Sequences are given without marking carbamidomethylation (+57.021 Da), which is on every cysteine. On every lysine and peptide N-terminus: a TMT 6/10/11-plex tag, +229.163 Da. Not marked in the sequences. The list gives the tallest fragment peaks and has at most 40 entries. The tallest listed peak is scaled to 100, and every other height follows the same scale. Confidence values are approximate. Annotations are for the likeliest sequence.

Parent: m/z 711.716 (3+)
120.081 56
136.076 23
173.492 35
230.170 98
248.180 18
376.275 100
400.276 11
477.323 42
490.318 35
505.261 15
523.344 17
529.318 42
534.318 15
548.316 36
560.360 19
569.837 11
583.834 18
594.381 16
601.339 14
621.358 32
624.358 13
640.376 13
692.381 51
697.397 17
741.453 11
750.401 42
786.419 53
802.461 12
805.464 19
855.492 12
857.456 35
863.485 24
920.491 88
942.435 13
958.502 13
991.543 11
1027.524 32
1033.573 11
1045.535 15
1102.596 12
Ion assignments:
y1+ +K: 376.275
y2+ +T: 477.323
y3+ +M[Oxidation]: 624.358
b2+ +GL: 400.276
b3+ +E: 529.318
b4+ +Y: 692.381
b5+ +L: 805.464
b6+ +D: 920.491
b7+ +L: 1033.573
y3-CH4SO+: 560.360
y5-CH4SO+: 802.461
b8-H2O+: 1102.596
int YLDL: 505.261
imm F: 120.081
imm Y: 136.076
whole tag: 230.170
Likeliest peptide: GLEYLDLSFNQM[Oxidation]TK (99%)
Modified residues: oxidation on M12; Explained intensity: 53%; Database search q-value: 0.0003; Neutral mass: 2132.126 Da
Further peaks fit a co-eluting peptide: LEEAGGATSVQIEMNK (3+), giving y2+ 490.318, b3+ 601.339, y3+ 621.358, y4+ 750.401, b6+ 786.419, b7+ 857.456, y5+ 863.485, b8+ 958.502, y6+ 991.543, b9+ 1045.535

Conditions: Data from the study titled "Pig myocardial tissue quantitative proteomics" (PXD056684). Sample: Sus scrofa domesticus. Conditions of this sample: strain: Large White; material: myocardial tissue. The proteins underwent trypsin digestion. Spectra from Orbitrap Fusion, fragmentation method HCD.